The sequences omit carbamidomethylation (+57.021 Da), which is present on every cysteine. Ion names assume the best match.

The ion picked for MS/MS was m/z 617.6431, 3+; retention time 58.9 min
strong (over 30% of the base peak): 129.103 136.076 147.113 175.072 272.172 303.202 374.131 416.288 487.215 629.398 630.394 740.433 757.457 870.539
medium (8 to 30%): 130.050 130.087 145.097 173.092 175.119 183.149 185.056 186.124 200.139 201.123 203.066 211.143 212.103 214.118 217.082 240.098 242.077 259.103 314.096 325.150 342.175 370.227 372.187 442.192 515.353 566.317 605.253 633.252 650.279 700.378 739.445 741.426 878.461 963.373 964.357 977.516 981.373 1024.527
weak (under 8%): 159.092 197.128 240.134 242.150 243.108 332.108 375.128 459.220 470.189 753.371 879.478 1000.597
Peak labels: 147.113 [y(1)] | 303.202 [y(3)] | 416.288 [y(4)] | 515.353 [y(5)] | 629.398 [y(6)] | 757.457 [y(7)] | 870.539 [y(8)] | 203.066 [b(2)] | 374.131 [b(4)] | 487.215 [b(5)] | 650.279 [b(6)] | 981.373 [b(9)] | 129.103 [y(1)-H2O] | 130.087 [y(1)-NH3] | 740.433 [y(7)-NH3] | 185.056 [b(2)-H2O] | 242.077 [b(3)-H2O] | 470.189 [b(5)-NH3] | 633.252 [b(6)-NH3] | 963.373 [b(9)-H2O] | 964.357 [b(9)-NH3] | 175.072 [a(2)] | 459.220 [a(5)] | 186.124 [internal NV-CO] | 214.118 [internal NV] | 217.082 [internal SE] | 242.150 [internal IQ] | 243.108 [internal QN] | 259.103 [internal SGN] | 314.096 [internal DSE-H2O] | 332.108 [internal DSE] | 342.175 [internal QNV] | 372.187 [internal SGNL] | 136.076 [immonium Y]
What it could be: {"DSGNLYDSEIQNVLGVK": 0.99}
PTMs: none; Chemical formula: C79H127N21O30; Calculated monoisotopic mass: 1849.9058 Da; Intensity explained: 69%; Residues the ladder does not order: D1-S2, G3-N4, D7-E9, G15-V16

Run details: Origin (species): Homo sapiens. Digestion: trypsin. Peptides were fragmented with HCD and the spectra were recorded on Q Exactive HF.